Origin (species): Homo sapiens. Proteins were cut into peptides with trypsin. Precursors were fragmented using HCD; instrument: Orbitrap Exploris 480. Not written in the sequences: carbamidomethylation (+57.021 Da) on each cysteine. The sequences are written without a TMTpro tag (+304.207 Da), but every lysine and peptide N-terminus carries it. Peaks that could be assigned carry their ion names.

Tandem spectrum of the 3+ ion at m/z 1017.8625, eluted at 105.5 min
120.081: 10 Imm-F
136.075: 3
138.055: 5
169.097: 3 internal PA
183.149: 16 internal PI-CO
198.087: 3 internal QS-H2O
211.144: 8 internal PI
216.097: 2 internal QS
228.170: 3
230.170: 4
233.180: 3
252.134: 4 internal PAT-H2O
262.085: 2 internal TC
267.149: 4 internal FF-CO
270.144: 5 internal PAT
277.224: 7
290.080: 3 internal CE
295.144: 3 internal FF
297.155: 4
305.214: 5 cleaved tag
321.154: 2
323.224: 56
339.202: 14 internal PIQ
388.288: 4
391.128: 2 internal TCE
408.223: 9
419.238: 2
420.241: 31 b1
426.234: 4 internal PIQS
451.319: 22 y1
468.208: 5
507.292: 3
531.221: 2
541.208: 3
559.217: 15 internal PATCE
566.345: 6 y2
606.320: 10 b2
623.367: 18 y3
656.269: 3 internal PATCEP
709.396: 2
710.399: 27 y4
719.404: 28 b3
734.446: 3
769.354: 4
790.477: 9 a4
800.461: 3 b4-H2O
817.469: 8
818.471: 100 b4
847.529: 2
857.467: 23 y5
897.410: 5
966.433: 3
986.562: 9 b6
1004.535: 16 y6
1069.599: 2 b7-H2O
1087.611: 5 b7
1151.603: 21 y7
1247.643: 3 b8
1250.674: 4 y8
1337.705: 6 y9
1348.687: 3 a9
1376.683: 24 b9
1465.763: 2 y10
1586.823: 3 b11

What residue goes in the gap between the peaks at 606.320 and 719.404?
That is a gap of 113.084, so it matches leucine or isoleucine (L/I) (residue mass 113.084).

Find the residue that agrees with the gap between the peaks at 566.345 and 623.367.
Delta = 57.022; match: glycine (G) (residue mass 57.021).

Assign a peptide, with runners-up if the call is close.
DWLVPATCEPIQSVFFFSGDK 99%

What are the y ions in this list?
y1, y2, y3, y4, y5, y6, y7, y8, y9 and y10.

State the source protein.
Vitronectin (VTN, P04004), residues 423 to 443.

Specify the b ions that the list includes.
b1, b2, b3, b4, b6, b7, b8, b9 and b11.